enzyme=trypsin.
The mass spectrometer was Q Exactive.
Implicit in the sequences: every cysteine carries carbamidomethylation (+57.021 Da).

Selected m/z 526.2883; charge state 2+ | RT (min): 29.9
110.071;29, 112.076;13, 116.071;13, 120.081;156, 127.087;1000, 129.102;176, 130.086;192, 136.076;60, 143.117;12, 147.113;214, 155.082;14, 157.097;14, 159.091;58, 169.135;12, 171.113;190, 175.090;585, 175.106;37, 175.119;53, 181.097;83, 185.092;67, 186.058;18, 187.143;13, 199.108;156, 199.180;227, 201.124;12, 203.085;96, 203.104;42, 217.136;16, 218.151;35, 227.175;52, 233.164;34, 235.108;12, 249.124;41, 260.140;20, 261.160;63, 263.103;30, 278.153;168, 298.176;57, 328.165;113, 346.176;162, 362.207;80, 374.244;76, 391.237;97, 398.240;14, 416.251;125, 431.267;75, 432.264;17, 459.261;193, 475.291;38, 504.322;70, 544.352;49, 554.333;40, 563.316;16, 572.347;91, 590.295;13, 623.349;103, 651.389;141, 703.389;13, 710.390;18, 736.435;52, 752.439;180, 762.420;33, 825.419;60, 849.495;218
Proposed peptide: AMPTFLLMK
How sure: very strong, 99%
Mods: none
Formula: C49H82N10O11S2
Order not shown by the fragments: A1-M2
Ion assignments: 120.081 immonium F, 129.102 y1-18, 130.086 y1-17, 147.113 y1, 175.090 a2, 203.085 b2, 260.140 y2-18, 278.153 y2, 328.165 int(PTF-18), 346.176 int(PTF), 362.207 int(TFL), 374.244 int(FLL), 391.237 y3, 459.261 int(PTFL), 475.291 int(TFLL), 504.322 y4, 572.347 int(PTFLL), 651.389 y5, 703.389 int(PTFLLM), 752.439 y6, 849.495 y7